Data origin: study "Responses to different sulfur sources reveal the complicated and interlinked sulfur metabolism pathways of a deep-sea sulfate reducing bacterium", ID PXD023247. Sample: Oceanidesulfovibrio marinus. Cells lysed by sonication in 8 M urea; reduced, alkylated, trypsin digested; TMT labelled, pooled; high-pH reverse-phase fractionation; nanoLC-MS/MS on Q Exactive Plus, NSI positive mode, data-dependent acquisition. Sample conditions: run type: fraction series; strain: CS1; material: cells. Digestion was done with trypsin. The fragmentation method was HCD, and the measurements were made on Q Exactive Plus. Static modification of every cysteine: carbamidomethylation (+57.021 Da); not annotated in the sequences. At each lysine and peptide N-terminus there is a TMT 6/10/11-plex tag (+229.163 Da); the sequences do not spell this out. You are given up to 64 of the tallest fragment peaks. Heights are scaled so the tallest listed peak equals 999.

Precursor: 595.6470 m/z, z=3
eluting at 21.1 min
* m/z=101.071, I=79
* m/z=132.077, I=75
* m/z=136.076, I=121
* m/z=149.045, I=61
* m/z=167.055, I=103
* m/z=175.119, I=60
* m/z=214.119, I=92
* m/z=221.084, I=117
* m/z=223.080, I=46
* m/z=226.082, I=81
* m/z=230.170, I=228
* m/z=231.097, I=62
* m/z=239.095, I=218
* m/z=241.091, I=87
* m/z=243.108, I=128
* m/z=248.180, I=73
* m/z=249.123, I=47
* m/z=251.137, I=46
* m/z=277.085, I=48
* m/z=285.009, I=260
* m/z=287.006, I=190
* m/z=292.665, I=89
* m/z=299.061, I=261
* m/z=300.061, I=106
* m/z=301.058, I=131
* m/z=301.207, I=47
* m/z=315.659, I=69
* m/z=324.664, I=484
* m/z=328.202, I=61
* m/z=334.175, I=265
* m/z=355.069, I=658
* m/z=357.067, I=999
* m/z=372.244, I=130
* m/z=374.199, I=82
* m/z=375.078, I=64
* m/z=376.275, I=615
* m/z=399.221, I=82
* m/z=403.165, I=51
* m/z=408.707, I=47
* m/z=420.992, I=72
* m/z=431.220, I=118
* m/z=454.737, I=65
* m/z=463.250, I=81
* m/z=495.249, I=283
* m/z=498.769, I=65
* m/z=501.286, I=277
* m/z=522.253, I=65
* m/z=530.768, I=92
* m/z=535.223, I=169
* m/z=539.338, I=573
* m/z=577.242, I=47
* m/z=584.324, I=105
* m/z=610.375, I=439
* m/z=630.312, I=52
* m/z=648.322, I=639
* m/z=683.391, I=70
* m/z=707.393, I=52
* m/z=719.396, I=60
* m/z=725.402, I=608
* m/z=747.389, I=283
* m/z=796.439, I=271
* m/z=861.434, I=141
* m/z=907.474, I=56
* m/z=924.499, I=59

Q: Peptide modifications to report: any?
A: Yes, record oxidation on M4.

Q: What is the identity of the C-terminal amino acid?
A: Lysine (K).

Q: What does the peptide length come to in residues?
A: Residues: 12.

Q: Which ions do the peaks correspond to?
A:
376.275: y1
539.338: y2
610.375: y3
725.402: y4
796.439: y5
924.499: y6
301.207: b1
372.244: b2
501.286: b3
648.322: b4
747.389: b5
861.434: b6
707.393: y4-H2O
907.474: y6-NH3
584.324: b4-CH4SO
630.312: b4-H2O
683.391: b5-CH4SO
719.396: a5
101.071: imm Q
136.076: imm Y
230.170: intact tag

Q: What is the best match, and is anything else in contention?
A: AAEM[Oxidation]VNQADAYK
How sure: very strong, 99%
Not ruled out: n/a